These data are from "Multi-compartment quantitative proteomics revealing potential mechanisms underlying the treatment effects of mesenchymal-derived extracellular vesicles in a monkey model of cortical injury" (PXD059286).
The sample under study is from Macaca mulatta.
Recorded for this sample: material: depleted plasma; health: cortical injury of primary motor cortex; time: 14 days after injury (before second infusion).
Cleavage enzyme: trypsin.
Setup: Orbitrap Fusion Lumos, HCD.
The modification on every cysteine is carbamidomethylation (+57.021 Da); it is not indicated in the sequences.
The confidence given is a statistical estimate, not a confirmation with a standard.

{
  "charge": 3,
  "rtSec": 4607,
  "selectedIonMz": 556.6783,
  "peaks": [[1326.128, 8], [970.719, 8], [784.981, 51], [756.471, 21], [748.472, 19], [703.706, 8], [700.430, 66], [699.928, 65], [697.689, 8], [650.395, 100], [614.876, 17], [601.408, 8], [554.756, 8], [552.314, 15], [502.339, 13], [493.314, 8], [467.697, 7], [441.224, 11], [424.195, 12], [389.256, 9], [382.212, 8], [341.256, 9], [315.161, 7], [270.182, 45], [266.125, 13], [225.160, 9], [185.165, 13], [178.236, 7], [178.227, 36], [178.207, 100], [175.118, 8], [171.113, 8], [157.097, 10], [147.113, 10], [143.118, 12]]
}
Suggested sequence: VGLVAVD(-h2o)KGVFVLNKK [good, 85%]
Modified residues: dehydration on D7
Precursor error: -0.2 ppm
Matched intensity: 61%
Bond coverage: 10 of 15
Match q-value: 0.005
Precursor neutral mass: 1667.013 Da
Order not shown by the fragments: V6-V10, N14-K15
Labelled peaks: 147.113 (y1), 389.256 (y3), 502.339 (y4), 601.408 (y5), 748.472 (y6), 614.876 (y11^2), 650.395 (y12^2), 699.928 (y13^2), 756.471 (y14^2), 784.981 (y15^2), 157.097 (b2), 270.182 (b3), 143.118 (int(GL-CO)), 171.113 (int(GL)), 382.212 (int(VD(-h2o)KG)), 700.430 (y13^2 iso1)